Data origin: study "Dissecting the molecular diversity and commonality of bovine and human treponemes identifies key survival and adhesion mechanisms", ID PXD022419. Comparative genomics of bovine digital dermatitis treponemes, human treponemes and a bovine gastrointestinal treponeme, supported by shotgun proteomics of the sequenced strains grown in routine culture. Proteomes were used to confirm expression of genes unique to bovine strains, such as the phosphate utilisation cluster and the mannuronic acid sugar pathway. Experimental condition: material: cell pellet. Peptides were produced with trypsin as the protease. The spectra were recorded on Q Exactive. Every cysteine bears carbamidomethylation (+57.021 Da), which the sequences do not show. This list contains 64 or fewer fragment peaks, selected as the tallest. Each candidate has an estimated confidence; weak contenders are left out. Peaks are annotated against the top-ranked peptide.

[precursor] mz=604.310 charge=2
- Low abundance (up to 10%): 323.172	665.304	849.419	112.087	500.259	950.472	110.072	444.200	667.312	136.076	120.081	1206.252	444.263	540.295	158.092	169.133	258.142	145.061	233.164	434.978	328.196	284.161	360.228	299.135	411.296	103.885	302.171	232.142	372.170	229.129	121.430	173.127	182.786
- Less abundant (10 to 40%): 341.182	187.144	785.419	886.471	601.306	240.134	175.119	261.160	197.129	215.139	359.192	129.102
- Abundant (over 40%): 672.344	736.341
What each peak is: y(1)+ +R = 175.119, y(2)+ +G = 232.142, y(6)+ = 665.304, y(7)+ +A = 736.341, y(8)+ +I = 849.419, y(9)+ +T = 950.472, b(2)+ +GS = 145.061, b(3)+ +I = 258.142, b(4)+ +T = 359.192, y(1)-NH3+ = 158.092, y(5)-CH4SO+ = 500.259, y(6)-CH4SO+ = 601.306, y(7)-CH4SO+ = 672.344, y(9)-CH4SO+ = 886.471, b(3)-H2O+ = 240.134, b(4)-H2O+ = 341.182, int SIT-H2O = 284.161, int SIT = 302.171, imm R-NH3 = 112.087
ID: GSITIATNM[Oxidation]AGR [almost certain]
Modified residues: oxidation on M9
Molecular formula: C48H86N16O18S
Monoisotopic mass: 1206.6027 Da
Matched intensity: 61%
Residues whose order the peaks leave open: G1-S2, T7-A10